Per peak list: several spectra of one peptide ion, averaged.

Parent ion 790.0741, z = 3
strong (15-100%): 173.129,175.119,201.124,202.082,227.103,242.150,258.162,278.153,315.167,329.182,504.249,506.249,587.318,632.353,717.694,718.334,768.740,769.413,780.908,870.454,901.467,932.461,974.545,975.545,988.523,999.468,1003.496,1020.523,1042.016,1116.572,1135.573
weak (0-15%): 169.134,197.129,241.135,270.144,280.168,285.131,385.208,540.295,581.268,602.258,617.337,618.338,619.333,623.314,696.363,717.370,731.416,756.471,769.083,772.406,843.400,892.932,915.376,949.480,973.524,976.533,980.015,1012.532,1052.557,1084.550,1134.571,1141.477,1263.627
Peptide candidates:
1. SIQPAMLRDDE(+15.99)ILTHPVFNR: 0.90
Mods: oxidation on E11
Calculated mass: 2367.2005 Da
Matched intensity: 28%
Backbone bonds with an ion: 7 of 19
Protein: Glycine dehydrogenase (decarboxylating) (gcvP, P33195)
Taxon: Escherichia coli
Residues whose order the peaks leave open: S1-I2, P4-D9, D10-L13, P16-N19
Interpreted peaks: 173.129 a(2) | 175.119 y(1) | 201.124 b(2) | 329.182 b(3) | 385.208 y(6) 2+ | 632.353 y(5) | 769.413 y(6) | 870.454 y(7) | 1012.532 b(9) | 1020.523 y(17) 2+ | 1084.550 y(18) 2+

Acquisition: Sample species: Escherichia coli. Fragmentation used: HCD.